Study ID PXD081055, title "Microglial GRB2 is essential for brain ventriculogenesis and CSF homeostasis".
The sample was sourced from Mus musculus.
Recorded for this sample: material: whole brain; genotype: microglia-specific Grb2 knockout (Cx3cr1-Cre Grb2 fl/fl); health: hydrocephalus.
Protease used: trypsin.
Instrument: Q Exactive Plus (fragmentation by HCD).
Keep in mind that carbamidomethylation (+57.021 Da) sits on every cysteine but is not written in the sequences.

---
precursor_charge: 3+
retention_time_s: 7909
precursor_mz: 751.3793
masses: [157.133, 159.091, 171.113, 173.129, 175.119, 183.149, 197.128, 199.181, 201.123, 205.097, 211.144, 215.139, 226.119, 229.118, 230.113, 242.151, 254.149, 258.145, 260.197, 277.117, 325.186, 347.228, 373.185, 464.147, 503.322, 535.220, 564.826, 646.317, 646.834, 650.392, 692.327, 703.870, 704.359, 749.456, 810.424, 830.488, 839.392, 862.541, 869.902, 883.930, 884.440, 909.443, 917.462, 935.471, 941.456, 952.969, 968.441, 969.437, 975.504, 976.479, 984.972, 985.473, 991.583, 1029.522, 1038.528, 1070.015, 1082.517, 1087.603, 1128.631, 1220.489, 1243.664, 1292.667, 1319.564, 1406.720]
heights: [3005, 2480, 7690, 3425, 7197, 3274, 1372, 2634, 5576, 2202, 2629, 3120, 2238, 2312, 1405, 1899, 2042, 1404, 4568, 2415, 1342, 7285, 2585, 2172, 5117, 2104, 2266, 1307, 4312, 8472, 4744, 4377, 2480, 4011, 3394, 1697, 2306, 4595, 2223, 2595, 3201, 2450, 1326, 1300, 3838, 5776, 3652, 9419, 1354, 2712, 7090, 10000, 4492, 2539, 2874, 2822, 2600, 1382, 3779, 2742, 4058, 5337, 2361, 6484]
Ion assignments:
* 260.197 = y2
* 347.228 = y3
* 503.322 = y5
* 650.392 = y6
* 749.456 = y7
* 862.541 = y8
* 991.583 = y9
* 1128.631 = y10
* 564.826 = y10^2
* 1243.664 = y11
* 1406.720 = y12
* 703.870 = y12^2
* 810.424 = y14^2
* 941.456 = y16^2
* 984.972 = y17^2
* 1070.015 = y19^2
* 171.113 = b2
* 215.139 = y4-NH3^2
* 952.969 = y17-CH4SO^2
* 258.145 = internal-GLS
* 464.147 = internal-SDM[Oxidation]N
* 985.473 = y17^2+i
Assignment: LGLSDM[Oxidation]NVYDHELVFGVSLK
P(correct): 0.99
Alternatives: n/a
Modified residues: oxidation on M6
Formula: C101H158N24O32S
Monoisotopic mass: 2251.1195 Da
Protein match: Bleomycin hydrolase (Blmh, Q8R016)
Protein positions: 336-355
Organism: Mus musculus
Order not fixed by the main ion series: D5-M6, N7-V8, G16-V17, L19-K20